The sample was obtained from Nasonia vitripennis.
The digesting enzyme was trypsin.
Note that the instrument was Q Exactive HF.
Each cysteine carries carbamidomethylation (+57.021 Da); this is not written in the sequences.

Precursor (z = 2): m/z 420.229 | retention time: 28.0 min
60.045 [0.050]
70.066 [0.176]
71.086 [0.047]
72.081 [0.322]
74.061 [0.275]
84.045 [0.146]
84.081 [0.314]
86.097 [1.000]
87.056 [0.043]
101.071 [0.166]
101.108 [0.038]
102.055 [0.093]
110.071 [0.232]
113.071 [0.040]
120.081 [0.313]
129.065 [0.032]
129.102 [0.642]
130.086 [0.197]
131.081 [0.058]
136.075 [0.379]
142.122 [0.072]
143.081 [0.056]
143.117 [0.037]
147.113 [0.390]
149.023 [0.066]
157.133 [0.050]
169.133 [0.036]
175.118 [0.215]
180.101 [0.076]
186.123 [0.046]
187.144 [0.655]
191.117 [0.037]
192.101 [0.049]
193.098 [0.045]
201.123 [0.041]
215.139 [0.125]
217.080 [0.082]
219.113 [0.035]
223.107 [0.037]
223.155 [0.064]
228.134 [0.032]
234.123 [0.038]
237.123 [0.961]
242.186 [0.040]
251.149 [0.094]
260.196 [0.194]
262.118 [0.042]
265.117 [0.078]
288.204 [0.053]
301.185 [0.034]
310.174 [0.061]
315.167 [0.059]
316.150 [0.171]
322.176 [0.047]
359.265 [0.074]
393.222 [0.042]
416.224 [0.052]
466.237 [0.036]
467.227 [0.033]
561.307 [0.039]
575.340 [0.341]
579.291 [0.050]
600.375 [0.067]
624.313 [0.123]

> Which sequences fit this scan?
TYSEVLK [98%]

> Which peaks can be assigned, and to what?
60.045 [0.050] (imm S)
70.066 [0.176] (unassigned)
71.086 [0.047] (unassigned)
72.081 [0.322] (imm V)
74.061 [0.275] (a1)
84.045 [0.146] (imm E-H2O)
84.081 [0.314] (imm K-NH3)
86.097 [1.000] (imm L/I)
87.056 [0.043] (unassigned)
101.071 [0.166] (unassigned)
101.108 [0.038] (imm K)
102.055 [0.093] (imm E)
110.071 [0.232] (unassigned)
113.071 [0.040] (unassigned)
120.081 [0.313] (unassigned)
129.065 [0.032] (unassigned)
129.102 [0.642] (y1-H2O)
130.086 [0.197] (y1-NH3)
131.081 [0.058] (unassigned)
136.075 [0.379] (imm Y)
142.122 [0.072] (unassigned)
143.081 [0.056] (unassigned)
143.117 [0.037] (unassigned)
147.113 [0.390] (y1)
149.023 [0.066] (unassigned)
157.133 [0.050] (unassigned)
169.133 [0.036] (unassigned)
175.118 [0.215] (unassigned)
180.101 [0.076] (unassigned)
186.123 [0.046] (unassigned)
187.144 [0.655] (unassigned)
191.117 [0.037] (unassigned)
192.101 [0.049] (unassigned)
193.098 [0.045] (unassigned)
201.123 [0.041] (unassigned)
215.139 [0.125] (unassigned)
217.080 [0.082] (internal-SE)
219.113 [0.035] (unassigned)
223.107 [0.037] (unassigned)
223.155 [0.064] (unassigned)
228.134 [0.032] (unassigned)
234.123 [0.038] (unassigned)
237.123 [0.961] (a2)
242.186 [0.040] (y2-H2O)
251.149 [0.094] (unassigned)
260.196 [0.194] (y2)
262.118 [0.042] (unassigned)
265.117 [0.078] (b2)
288.204 [0.053] (unassigned)
301.185 [0.034] (unassigned)
310.174 [0.061] (unassigned)
315.167 [0.059] (unassigned)
316.150 [0.171] (internal-SEV)
322.176 [0.047] (unassigned)
359.265 [0.074] (y3)
393.222 [0.042] (unassigned)
416.224 [0.052] (unassigned)
466.237 [0.036] (unassigned)
467.227 [0.033] (unassigned)
561.307 [0.039] (unassigned)
575.340 [0.341] (y5)
579.291 [0.050] (unassigned)
600.375 [0.067] (unassigned)
624.313 [0.123] (unassigned)

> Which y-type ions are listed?
y1, y2, y3 and y5.

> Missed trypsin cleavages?
None present.

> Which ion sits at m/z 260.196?
That's y2 at m/z 260.196, in other words the last 2 residues (LK), charge 1+.

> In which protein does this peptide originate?
Serine/threonine-protein phosphatase 4 regulatory subunit 2 (A0A7M7GIS0), residues 323 to 329.